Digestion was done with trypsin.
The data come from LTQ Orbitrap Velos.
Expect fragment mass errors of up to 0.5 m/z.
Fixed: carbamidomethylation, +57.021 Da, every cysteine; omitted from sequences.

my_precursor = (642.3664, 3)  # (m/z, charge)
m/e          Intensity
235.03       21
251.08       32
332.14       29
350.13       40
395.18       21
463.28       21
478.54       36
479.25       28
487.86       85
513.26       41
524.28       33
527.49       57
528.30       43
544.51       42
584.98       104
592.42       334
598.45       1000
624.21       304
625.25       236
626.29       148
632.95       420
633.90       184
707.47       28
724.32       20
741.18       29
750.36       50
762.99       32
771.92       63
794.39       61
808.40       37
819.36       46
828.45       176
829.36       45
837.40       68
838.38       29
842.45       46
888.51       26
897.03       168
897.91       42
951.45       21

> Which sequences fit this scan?
K(+4.03)HLEINPDHSIIETLR(+6.02)
Match probability: 99%

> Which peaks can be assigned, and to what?
y3 = 395.18, y8++ = 487.86, y4 = 524.28, y10-H2O++ = 584.98, y15-H2O+++ = 592.42, y15+++ = 598.45, y12++ = 707.47, y6 = 750.36, y13++ = 771.92, y14++ = 828.45, y7 = 837.40, y7 M+1 = 838.38, y15++ = 897.03, b8 = 951.45